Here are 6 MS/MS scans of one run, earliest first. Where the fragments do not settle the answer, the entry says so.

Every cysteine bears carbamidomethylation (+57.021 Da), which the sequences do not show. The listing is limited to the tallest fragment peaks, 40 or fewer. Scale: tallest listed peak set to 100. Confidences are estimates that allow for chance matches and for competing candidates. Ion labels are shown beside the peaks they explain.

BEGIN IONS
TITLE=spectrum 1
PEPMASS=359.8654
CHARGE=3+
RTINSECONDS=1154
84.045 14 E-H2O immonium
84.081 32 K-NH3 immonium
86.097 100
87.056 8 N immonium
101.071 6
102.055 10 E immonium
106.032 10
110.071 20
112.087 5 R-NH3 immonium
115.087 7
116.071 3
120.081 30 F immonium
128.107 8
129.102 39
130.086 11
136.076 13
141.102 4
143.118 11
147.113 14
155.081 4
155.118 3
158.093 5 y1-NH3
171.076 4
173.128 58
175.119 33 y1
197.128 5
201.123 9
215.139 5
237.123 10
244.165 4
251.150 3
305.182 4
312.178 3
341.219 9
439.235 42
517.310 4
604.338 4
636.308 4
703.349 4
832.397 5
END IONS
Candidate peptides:
1) KENRFVER, probability 60%

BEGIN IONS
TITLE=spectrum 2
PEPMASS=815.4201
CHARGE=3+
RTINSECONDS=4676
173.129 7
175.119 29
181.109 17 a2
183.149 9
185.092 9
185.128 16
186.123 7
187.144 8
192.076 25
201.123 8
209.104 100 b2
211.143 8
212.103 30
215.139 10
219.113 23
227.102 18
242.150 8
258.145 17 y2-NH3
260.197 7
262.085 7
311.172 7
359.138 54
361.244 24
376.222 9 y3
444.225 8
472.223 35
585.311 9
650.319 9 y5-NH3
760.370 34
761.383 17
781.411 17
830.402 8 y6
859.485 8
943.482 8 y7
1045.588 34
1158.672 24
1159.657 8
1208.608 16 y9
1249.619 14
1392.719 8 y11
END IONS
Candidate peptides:
1) AHTDSLNTLVALHQLYQYTQK, probability 90%
From protein: Plexin-B2 (PLXNB2, O15031); Species: Homo sapiens

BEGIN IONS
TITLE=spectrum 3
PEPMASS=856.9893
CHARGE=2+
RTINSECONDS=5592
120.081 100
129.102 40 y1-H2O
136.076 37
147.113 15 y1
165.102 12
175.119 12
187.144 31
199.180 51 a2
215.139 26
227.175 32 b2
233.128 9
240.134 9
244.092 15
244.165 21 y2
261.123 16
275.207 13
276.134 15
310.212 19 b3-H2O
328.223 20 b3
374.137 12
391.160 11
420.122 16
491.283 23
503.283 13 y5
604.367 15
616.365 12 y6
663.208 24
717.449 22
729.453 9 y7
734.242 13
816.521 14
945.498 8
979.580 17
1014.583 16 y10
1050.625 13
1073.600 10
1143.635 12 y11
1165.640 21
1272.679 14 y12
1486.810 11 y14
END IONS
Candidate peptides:
1) IITLEEGDIILTGTPK, probability 99%
From protein: Oxaloacetate tautomerase FAHD1, mitochondrial (FAHD1, Q6P587); Species: Homo sapiens

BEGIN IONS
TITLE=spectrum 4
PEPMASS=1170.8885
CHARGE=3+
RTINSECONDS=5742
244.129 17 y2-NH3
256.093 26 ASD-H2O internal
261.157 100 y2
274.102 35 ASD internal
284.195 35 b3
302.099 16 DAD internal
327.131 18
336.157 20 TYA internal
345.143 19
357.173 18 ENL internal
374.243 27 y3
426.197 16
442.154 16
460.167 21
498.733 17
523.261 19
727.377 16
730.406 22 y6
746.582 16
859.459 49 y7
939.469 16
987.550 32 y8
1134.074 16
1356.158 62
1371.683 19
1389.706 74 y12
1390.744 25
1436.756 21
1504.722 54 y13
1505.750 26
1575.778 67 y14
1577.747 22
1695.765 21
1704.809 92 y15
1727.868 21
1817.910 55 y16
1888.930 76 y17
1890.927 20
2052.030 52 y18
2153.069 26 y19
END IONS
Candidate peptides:
1) VLASDADEGSNADITYAIEADSESVKENLEINK, probability 90%
From protein: Protocadherin Fat 1 (FAT1, Q14517); Species: Homo sapiens

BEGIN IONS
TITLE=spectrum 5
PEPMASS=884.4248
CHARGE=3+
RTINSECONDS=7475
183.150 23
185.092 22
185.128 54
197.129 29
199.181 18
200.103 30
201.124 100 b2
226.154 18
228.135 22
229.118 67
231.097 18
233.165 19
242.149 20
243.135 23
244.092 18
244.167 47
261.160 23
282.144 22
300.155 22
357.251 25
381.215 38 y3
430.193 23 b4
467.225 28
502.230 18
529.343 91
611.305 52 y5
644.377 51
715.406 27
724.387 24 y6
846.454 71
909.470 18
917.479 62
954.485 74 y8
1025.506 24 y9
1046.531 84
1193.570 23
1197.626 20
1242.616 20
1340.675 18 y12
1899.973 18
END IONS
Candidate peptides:
1) SINDYNTWFLGVDTATEITESFK, probability 90%
From protein: Intermembrane lipid transfer protein VPS13C (VPS13C, Q709C8); Species: Homo sapiens

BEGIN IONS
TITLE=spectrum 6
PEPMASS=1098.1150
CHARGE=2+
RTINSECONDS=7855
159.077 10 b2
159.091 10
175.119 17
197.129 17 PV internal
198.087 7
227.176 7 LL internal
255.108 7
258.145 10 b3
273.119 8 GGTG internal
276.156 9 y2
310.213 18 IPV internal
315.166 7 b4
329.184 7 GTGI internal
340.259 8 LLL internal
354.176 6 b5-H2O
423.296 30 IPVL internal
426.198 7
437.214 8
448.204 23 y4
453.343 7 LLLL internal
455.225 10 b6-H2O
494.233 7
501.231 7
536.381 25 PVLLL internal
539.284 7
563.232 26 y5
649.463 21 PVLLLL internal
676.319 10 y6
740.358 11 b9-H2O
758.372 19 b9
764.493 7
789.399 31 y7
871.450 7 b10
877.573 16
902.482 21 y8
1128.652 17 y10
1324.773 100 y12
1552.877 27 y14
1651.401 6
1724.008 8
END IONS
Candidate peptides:
1) TGVGGTGIDIPVLLLLIDGDEK, probability 99%
From protein: Transient receptor potential cation channel subfamily M member 4 (TRPM4, Q8TD43); Species: Homo sapiens

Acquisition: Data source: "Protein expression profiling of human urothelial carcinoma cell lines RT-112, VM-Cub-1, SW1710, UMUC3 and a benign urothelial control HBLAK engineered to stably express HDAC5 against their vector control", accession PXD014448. This one is from Homo sapiens. The sample: strain: RT-112; material: cultured cells; genotype: empty vector control; health: urothelial carcinoma; medium: DMEM GlutaMAX with 10% fetal calf serum. Digest: trypsin. Fragment spectra were generated by HCD and measured on Q Exactive.